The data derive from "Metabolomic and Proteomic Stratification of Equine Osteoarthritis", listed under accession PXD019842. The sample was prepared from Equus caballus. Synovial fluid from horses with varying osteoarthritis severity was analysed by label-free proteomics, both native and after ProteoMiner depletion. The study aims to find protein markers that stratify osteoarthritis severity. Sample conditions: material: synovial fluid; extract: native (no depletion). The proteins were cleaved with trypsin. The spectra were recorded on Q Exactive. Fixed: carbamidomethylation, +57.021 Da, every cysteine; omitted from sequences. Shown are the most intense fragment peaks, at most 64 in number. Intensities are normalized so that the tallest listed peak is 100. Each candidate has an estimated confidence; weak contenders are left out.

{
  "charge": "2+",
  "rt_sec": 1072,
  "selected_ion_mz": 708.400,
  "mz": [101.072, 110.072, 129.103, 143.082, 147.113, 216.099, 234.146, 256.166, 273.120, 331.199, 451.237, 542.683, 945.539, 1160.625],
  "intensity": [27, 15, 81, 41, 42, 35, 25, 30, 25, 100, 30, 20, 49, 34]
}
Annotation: 147.113 -> y1 +K, 234.146 -> y2 +S, 331.199 -> y3 +P, 945.539 -> y9, 1160.625 -> y11 +SQ, 143.082 -> b2 +AA, 256.166 -> b3 +I, 129.103 -> y1-H2O, 216.099 -> internal SQ, 273.120 -> internal SQG, 101.072 -> imm Q
Proposed peptide: AAISQGVQTTKPSK (0.90)
Formula: C60H106N18O21
Monoisotopic mass: 1414.7780 Da
Bond coverage: 6 of 13
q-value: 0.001
From protein: Immmunoglobulin lambda light chain variable region (IGL, A0A0A1E6L5)
Residues the ladder does not order: S4-Q5, G6-K11